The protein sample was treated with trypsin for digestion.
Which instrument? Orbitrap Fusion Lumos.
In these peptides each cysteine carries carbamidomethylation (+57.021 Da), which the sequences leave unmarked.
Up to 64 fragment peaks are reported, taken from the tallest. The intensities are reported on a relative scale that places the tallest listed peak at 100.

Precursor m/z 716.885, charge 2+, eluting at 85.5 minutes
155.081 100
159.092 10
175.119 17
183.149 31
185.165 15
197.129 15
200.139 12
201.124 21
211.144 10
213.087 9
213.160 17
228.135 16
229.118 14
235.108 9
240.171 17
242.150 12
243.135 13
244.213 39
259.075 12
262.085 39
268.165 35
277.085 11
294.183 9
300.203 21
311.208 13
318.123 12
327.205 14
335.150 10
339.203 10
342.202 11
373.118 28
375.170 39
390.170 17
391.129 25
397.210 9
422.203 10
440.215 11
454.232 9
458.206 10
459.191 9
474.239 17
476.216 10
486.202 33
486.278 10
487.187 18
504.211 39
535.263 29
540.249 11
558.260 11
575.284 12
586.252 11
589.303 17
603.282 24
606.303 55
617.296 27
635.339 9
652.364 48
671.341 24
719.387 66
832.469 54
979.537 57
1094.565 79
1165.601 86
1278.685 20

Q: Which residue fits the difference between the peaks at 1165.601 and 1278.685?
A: The gap comes to 113.084. The residue that fits is leucine or isoleucine (L/I), residue mass 113.084.

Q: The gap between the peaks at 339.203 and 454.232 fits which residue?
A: The gap equals 115.029 and corresponds to aspartate (D), which has a residue mass of 115.027.

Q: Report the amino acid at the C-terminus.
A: That is arginine (R).

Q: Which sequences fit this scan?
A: GPIADFLIATVCR
Estimated confidence: 99%

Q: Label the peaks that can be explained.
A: 175.119 y1; 335.150 y2; 535.263 y4; 606.303 y5; 719.387 y6; 832.469 y7; 979.537 y8; 1094.565 y9; 1165.601 y10; 1278.685 y11; 155.081 b2; 268.165 b3; 339.203 b4; 454.232 b5; 318.123 y2-17; 240.171 a3; 311.208 a4; 183.149 int PI-28; 201.124 int TV; 211.144 int PI; 397.210 int PIAD